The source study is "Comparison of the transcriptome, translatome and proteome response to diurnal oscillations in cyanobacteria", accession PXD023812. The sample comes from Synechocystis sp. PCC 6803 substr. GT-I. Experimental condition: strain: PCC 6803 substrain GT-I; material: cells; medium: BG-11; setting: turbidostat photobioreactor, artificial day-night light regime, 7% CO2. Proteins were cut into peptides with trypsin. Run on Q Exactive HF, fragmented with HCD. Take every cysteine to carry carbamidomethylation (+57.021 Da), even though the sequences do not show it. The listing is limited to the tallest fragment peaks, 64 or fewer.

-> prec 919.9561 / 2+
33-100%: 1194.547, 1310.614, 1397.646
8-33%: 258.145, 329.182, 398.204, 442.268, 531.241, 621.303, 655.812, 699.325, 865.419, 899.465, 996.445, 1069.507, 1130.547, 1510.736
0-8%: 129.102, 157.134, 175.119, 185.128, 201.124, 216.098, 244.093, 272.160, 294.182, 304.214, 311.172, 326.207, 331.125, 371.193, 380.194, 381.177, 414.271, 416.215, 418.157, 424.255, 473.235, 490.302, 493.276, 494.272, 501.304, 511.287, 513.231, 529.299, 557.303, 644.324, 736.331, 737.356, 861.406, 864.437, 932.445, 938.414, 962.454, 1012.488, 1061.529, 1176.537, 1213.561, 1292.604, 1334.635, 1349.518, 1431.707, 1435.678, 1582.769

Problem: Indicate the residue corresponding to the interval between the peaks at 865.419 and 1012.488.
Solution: The two peaks differ by 147.069; this matches phenylalanine (F), residue mass 147.068.

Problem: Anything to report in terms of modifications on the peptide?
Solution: No.

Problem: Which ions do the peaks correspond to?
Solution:
157.134 int. AL-CO
175.119 y1
185.128 int. AL
201.124 int. LS
244.093 int. GGE
258.145 b3
272.160 int. ALS
311.172 b4-H2O
329.182 b4
414.271 a5
424.255 b5-H2O
442.268 b5
494.272 y4
501.304 a6
511.287 b6-H2O
529.299 b6
655.812 y14++
699.325 y15++
737.356 y7
865.419 y9
1012.488 y10
1069.507 y11
1213.561 y13
1292.604 y14-H2O
1310.614 y14
1397.646 y15
1510.736 y16

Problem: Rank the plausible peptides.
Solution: TGVALSPGSGFGAGGEGYVR [firm, 99%]

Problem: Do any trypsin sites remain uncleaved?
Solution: None were missed.

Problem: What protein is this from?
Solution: Aspartate transaminase (sll0938, P72859), residues 348 to 367.

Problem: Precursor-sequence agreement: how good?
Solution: We calculate m/z 919.9552, so the error is +1.0 ppm.